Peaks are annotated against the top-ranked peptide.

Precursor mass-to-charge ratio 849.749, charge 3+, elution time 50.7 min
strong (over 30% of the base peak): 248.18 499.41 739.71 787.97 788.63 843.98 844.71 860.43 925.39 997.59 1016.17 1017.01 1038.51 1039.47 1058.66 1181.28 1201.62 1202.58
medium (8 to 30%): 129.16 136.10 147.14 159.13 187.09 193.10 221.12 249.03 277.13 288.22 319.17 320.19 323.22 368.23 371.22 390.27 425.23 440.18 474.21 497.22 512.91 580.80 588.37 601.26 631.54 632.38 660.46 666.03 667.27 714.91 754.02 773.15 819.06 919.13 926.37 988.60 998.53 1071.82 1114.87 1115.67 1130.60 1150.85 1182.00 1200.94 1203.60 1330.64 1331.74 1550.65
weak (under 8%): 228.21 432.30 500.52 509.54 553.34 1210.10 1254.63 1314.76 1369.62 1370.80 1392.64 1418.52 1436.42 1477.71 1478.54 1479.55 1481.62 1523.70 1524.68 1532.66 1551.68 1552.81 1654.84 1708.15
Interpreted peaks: y1 +K at 147.14 | y2 +T at 248.18 | y3 +A at 319.17 | y4 +L at 432.30 | y9 at 860.43 | y10 +H at 997.59 | y11^2+ +Y at 580.80 | y12^2+ +T at 631.54 | y13 +M at 1392.64 | y14 +M at 1523.70 | y17^2+ +ELA at 919.13 | y19^2+ +GH at 1016.17 | y21^2+ +TQ at 1130.60 | y22^2+ +T at 1181.28 | y22^3+ at 787.97 | b2 +SV at 187.09 | b3 +T at 288.22 | b10^2+ at 512.91 | b14 at 1550.65 | b15^2+ +H at 844.71 | b20^2+ at 1058.66 | b21^2+ +L at 1114.87 | b22^2+ +A at 1150.85 | b23^2+ +T at 1200.94 | y1-H2O at 129.16 | b4-H2O at 371.22 | b13-H2O at 1369.62 | b14-H2O at 1532.66 | a2 at 159.13 | y10^2+ or b5-H2O at 499.41 | precursor-H2O^3+ at 843.98 | imm. Y at 136.10 | y10 isotope at 998.53 | y14 isotope at 1524.68 | b14 isotope at 1551.68
Rank 1: SVTTQGHELAMMTYHGNSGLLATK, almost certain
Monoisotopic mass: 2546.2257 Da; Intensity explained: 48%; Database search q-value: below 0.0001; Organism: Mus musculus; Neutral mass: 2546.225 Da; Order taken from the database: S1-V2, T4-Q5, G6-H7, E8-A10, G16-L20

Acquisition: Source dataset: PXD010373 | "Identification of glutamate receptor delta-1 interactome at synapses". Organism(s): Mus musculus. Recorded for this sample: strain: Swiss; material: brain synaptic membrane fraction; time: postnatal day 15; extract: immunoprecipitation, on-bead tryptic digest. The digest was prepared with trypsin. The instrument was Orbitrap Fusion Lumos, and the fragmentation method was HCD. Fragment m/z values are accurate only to about 0.5.